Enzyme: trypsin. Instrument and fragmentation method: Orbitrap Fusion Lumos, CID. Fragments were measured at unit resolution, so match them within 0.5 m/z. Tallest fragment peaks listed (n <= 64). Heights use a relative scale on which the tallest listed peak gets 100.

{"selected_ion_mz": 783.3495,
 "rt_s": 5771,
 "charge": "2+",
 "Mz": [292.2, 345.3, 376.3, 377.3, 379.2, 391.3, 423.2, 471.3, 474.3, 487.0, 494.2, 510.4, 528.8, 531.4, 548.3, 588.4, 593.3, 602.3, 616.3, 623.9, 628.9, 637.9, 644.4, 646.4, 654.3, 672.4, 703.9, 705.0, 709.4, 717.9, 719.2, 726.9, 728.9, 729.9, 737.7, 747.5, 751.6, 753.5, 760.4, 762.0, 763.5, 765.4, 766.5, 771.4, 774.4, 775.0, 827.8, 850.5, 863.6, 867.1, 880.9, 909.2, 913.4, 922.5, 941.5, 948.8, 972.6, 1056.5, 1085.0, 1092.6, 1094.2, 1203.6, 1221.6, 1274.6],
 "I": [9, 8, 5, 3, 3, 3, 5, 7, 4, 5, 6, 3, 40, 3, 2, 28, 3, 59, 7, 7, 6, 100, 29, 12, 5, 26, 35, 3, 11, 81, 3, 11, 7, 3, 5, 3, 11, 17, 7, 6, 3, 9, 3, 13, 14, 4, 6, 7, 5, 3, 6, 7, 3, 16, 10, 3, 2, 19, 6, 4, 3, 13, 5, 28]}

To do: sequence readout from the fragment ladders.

Since the precursor at m/z 783.3495 has charge 2+, its neutral mass is 1564.684 Da.

The y-ion series, read from the C-terminus, with a start of 19.018 (water plus a proton):
y2 292.2: +273.2 = a gap that fits C(+57.02) + L/I, or S + W (order open)
y4 510.4: +218.2 = a gap that fits A + F, or A + M(+15.99), or M + S (order open)
y? 922.5: +412.1 = an unassigned stretch
y? 1092.6: +170.1 = a gap that fits A + V, or G + L/I (order open)
y? 1221.6: +129.0 = E
From the end of the y ladder to the whole peptide (MH+): 344.1 = D with the terminal +229.16

b ions in order from the N-terminus, measured from a proton (1.007):
b2 474.3: +473.3 = a gap that fits D + E, or F + P, or L/I + M, or M(+15.99) + P, after taking off the terminal +229.16 (order open)
b3 531.4: +57.1 = G
b4 644.4: +113.0 = L/I
b6 941.5: +297.1 = a gap that fits C(+57.02) + H (order open)
b7 1056.5: +115.0 = D
b8 1203.6: +147.1 = F
b9 1274.6: +71.0 = A
Mass difference, last b ion to MH+ minus H2O: 273.1 = a gap that fits C(+57.02) + L/I, or S + W (order open)

Combined: [TMT6plex]-DEGL<gap 297.1>DFA<gap 273.2>. These steps give only the mass of each gap. I and L are not distinguished.

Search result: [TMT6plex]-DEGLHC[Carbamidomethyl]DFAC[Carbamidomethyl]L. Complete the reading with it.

- HC[Carbamidomethyl]: calculated 297.090, observed 297.1
- C[Carbamidomethyl]L: calculated 273.115, observed 273.2
Whole peptide: calculated 1564.685 Da, measured 1564.684.

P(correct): 99%
Fragment annotation: y2 292.2, b2 474.3, y4 510.4, b7^2 528.8, b3 531.4, b8^2 or y10-H2O^2 602.3, a4 616.3, b9^2 637.9, b4 644.4, b10^2 717.9, a5 753.5, b5-H2O 763.5, prec-H2O^2 774.4, y7 922.5, b6 941.5, b7 1056.5, y9 1092.6, b8 1203.6, y10 1221.6, b9 1274.6